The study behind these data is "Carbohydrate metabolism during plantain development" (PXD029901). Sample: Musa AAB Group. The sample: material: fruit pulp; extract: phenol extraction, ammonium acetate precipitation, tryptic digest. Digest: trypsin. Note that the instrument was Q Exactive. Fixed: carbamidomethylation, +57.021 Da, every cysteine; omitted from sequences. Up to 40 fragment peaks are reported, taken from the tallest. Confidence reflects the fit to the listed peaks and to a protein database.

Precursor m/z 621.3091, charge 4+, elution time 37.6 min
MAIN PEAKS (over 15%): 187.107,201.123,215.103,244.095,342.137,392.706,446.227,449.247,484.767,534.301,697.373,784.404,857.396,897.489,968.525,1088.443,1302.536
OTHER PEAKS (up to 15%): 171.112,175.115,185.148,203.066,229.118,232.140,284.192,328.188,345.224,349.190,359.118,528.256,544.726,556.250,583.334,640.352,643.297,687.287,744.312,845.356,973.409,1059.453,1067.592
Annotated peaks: y2 232.14 | y3 345.22 | y5 583.33 | y6 640.35 | y7 697.37 | y7(2+) 349.19 | y8 784.40 | y8(2+) 392.71 | y9 897.49 | y9(2+) 449.25 | y10 968.53 | y10(2+) 484.77 | y11 1067.59 | y11(2+) 534.30 | b2 215.10 | b5 556.25 | b6 687.29 | b7 744.31 | b8 857.40 | b10 1059.45 | b12 1302.54 | a2 187.11 | a5 528.26 | int GL 171.11 | int LS 201.12 | int SD 203.07 | int DI 229.12 | int DQ 244.10 | int DIV 328.19 | int DQD 359.12
Candidate peptides: {"DVFGHMGLSDQDIVALSGGHTLGR": "99%"}
Molecular formula: C106H168N32O35S
Theoretical neutral mass: 2481.2071 Da
Error: +0.1 ppm
Explained intensity: 84%
Backbone bonds with an ion: 16 of 23
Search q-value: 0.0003
Neutral mass: 2481.207 Da
Residues the ladder does not order: D1-V2, F3-H5, S9-D10, Q11-D12, H20-T21, G23-R24